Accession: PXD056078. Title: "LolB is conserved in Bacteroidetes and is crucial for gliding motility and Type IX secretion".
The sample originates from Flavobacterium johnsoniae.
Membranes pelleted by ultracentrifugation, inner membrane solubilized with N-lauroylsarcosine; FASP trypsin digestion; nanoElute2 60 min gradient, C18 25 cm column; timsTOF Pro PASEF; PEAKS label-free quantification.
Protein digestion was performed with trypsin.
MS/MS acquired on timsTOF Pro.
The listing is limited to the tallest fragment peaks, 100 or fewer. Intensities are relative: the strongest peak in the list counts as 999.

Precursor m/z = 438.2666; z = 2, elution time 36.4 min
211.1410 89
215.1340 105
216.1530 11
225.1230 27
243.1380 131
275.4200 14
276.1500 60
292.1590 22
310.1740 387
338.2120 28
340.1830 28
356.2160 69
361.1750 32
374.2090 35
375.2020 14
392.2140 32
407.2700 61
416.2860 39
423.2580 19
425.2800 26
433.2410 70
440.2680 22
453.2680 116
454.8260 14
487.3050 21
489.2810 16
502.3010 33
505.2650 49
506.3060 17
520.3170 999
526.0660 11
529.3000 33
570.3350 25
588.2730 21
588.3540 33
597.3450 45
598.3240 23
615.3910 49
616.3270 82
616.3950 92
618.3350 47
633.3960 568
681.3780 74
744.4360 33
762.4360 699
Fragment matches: y2 +YK 310.1740; y3 +I 423.2580; y5 +LP 633.3960; y6 +E 762.4360; b3 +IEL 356.2160; b4 +P 453.2680; y4-H2O 502.3010; b2-H2O 225.1230; LP internal 211.1410; ELP internal 340.1830
Sequence: IELPIYK - 0.99
Modifications: none
Formula: C43H70N8O11
Calculated monoisotopic mass: 874.5164 Da
Intensity explained: 46%
Backbone bonds with an ion: 5 of 6
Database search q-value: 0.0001
Measured neutral mass: 874.519 Da
Order taken from the database: Y6-K7